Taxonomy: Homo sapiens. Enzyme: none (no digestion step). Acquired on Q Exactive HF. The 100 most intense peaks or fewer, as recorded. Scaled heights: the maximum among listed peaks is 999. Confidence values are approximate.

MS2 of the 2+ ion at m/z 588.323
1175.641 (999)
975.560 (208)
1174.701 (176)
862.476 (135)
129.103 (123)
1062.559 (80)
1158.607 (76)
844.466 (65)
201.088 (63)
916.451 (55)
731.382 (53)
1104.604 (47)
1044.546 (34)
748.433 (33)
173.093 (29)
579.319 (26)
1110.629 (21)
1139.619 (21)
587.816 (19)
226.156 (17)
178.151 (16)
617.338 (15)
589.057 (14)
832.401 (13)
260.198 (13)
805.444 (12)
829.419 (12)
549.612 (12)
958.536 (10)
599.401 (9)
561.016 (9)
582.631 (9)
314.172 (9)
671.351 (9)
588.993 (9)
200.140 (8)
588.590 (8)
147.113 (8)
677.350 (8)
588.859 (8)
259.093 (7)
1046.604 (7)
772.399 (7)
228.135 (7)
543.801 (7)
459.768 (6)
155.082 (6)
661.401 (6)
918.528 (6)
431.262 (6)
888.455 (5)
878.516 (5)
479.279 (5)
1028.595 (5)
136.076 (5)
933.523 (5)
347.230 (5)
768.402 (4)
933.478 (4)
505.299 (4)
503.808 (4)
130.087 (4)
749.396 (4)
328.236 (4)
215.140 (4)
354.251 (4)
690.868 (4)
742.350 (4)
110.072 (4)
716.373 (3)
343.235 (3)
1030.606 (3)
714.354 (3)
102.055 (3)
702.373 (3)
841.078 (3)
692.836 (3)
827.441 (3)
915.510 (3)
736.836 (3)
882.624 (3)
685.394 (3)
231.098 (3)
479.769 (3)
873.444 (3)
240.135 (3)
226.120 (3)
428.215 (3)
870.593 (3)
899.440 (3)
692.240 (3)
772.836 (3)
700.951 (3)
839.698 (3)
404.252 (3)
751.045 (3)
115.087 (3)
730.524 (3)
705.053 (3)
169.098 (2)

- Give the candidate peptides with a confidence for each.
  * AEINSRTGSKL (confidence 99%)

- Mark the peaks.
  260.198 is y2 | 347.230 is y3 | 404.252 is y4 | 505.299 is y5 | 661.401 is y6 | 748.433 is y7 | 862.476 is y8 | 975.560 is y9 | 1104.604 is y10 | 201.088 is b2 | 314.172 is b3 | 428.215 is b4 | 671.351 is b6 | 772.399 is b7 | 829.419 is b8 | 916.451 is b9 | 1044.546 is b10 | 844.466 is y8-H2O | 958.536 is y9-NH3 | 479.279 is y9-H2O^2+ | 479.769 is y9-NH3^2+ | 543.801 is y10-H2O^2+ | 173.093 is a2 | 888.455 is a9 | 579.319 is precursor-H2O^2+ | 1175.641 is precursor | 102.055 is imm E

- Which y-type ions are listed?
  y2, y3, y4, y5, y6, y7, y8, y9 and y10.

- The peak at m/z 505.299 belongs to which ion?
  m/z 505.299 is y5: the last 5 residues (TGSKL), charge 1+.

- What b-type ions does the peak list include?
  b2, b3, b4, b6, b7, b8, b9 and b10.